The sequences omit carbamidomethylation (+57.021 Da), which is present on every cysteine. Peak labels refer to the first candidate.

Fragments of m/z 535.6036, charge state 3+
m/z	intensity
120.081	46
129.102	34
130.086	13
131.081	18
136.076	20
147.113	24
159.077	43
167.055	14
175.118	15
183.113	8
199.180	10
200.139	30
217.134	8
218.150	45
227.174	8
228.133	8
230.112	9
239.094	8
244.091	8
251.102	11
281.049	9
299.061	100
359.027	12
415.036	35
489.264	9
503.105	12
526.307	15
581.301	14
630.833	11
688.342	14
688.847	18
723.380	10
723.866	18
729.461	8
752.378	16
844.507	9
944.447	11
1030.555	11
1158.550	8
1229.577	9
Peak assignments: 218.150 -> y2, 159.077 -> b2, 129.102 -> y1-H2O, 200.139 -> y2-H2O, 147.113 -> y1, 131.081 -> a2, 688.847 -> y12^2 iso1, 723.866 -> y13^2, 752.378 -> y14^2, 688.342 -> y12^2, 581.301 -> y10^2, 130.086 -> y1-NH3, 1030.555 -> y9, 630.833 -> y11^2, 230.112 -> b3, 244.091 -> internal GAD
Proposed sequence: TGADVMEALRDIDAK [near certain, 99%]
Mods: none | Chemical formula: C66H113N19O25S | Theoretical neutral mass: 1603.7876 Da | Precursor error: +0.9 ppm | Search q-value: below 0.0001 | Organism: Nasonia vitripennis | Neutral mass: 1603.789 Da | Order not fixed by the main ion series: E7-D13

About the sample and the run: Sample species: Nasonia vitripennis. Proteins were proteolysed with trypsin. For these measurements the instrument was Q Exactive HF.